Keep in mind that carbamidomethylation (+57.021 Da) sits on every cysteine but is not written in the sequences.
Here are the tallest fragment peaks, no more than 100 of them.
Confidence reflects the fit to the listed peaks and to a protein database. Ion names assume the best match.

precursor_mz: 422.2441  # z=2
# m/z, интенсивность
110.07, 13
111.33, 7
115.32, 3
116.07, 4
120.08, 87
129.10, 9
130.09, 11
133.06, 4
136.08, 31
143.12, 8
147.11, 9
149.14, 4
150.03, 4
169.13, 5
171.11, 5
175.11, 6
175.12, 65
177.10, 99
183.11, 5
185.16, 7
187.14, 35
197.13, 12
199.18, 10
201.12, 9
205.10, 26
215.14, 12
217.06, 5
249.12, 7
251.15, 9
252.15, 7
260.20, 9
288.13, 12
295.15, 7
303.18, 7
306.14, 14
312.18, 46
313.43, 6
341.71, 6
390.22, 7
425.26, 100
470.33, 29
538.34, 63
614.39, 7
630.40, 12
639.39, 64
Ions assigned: y1 (175.12), y2 (312.18), y3 (425.26), y4 (538.34), y5 (639.39), b2 (205.10), b3 (306.14), y2-NH3 (295.15), b3-H2O (288.13), a2 (177.10), int(TL-CO) (187.14), int(TL-H2O) (197.13), int(TL) (215.14), int(FT) (249.12), int(LH) (251.15), H immonium (110.07), F immonium (120.08)
Candidates, best first:
#1 GFTLLHR	confident, 99%
Modified residues: none
Theoretical neutral mass: 842.4763 Da
Matched intensity: 74%
Bonds covered: 5 of 6
Protein's organism: Homo sapiens
Precursor neutral mass: 842.474 Da

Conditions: Species: Homo sapiens. The sample was digested using trypsin. Peptide fragmentation: HCD.